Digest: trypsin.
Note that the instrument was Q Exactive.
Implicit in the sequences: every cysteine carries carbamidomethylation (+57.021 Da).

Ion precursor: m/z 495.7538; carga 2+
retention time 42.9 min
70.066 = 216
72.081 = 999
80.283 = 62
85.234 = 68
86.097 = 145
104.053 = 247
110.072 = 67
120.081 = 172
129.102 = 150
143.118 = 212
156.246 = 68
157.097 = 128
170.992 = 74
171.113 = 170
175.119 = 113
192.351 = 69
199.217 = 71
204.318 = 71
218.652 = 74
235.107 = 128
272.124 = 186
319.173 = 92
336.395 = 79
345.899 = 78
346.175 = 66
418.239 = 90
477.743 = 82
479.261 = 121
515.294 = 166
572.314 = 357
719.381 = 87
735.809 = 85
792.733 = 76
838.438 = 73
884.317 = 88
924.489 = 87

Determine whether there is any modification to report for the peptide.
No.

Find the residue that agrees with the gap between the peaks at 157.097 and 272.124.
The difference is 115.027, which corresponds to aspartate (D), residue mass 115.027.

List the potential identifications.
{"VGDFGPVSGR": 0.99}

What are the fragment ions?
70.07 is immonium P, 72.08 is immonium V, 120.08 is immonium F, 129.10 is a2, 157.10 is b2, 175.12 is y1, 272.12 is b3, 319.17 is y3, 418.24 is y4, 515.29 is y5, 572.31 is y6, 719.38 is y7

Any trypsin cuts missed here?
No, none.

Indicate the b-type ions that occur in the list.
b2 and b3.